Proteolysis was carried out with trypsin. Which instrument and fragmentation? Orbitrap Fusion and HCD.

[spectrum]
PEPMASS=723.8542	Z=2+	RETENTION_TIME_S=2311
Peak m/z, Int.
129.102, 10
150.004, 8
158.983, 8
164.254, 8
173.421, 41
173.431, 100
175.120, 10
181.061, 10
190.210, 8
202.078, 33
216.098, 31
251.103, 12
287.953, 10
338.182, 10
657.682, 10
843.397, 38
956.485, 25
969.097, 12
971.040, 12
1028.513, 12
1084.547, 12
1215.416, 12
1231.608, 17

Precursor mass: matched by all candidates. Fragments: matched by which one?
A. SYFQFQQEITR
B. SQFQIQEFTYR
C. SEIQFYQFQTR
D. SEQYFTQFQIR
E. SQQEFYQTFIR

The answer is SQFQIQEFTYR, option B. Tally of matched b and y ions: 2 for A, 7 for B, 1 for C, 1 for D and 3 for E.

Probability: 99%
Fragment matches: [(175.120, "y1"), (216.098, "b2"), (338.182, "y2"), (843.397, "y6"), (956.485, "y7"), (1084.547, "y8"), (1231.608, "y9")]